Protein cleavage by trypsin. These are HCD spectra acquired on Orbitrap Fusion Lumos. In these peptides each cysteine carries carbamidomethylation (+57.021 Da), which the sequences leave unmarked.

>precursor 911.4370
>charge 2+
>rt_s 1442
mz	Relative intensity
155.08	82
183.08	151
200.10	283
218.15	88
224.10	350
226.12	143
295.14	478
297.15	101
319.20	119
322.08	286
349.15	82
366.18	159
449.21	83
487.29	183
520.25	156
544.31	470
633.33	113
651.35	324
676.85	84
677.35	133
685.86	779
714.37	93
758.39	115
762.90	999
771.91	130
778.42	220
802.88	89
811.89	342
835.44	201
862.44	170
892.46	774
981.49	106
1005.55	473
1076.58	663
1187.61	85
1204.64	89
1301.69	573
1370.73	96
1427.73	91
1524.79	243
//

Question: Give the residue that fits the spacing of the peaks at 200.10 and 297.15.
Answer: A gap of 97.05 fits proline (P), residue mass 97.05.

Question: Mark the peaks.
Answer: [(155.08, "int(PG)"), (183.08, "b(2)-NH3"), (200.10, "b(2)"), (218.15, "y(2)"), (226.12, "int(QP)"), (297.15, "b(3)"), (319.20, "y(3)"), (322.08, "int(PGS[Phospho])"), (487.29, "y(5)"), (520.25, "b(6)-H3PO4"), (544.31, "y(6)"), (651.35, "y(14)++"), (685.86, "y(15)-H3PO4++"), (714.37, "y(16)-H3PO4++"), (762.90, "y(17)-H3PO4++"), (778.42, "y(8)"), (811.89, "y(17)++"), (835.44, "y(9)"), (862.44, "precursor-H3PO4++"), (892.46, "y(10)"), (1005.55, "y(11)"), (1076.58, "y(12)"), (1187.61, "y(13)-NH3"), (1204.64, "y(13)"), (1301.69, "y(14)"), (1427.73, "y(16)-H3PO4"), (1524.79, "y(17)-H3PO4")]

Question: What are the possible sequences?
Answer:
1. AQPGS[Phospho]PQALGGPHGPATAK [confident]

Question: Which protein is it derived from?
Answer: Caskin-1 (Caskin1, Q6P9K8), residues 787 to 805.

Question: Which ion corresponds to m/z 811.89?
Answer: m/z 811.89 is y(17)++: the last 17 residues (PGSPQALGGPHGPATAK), charge 2+.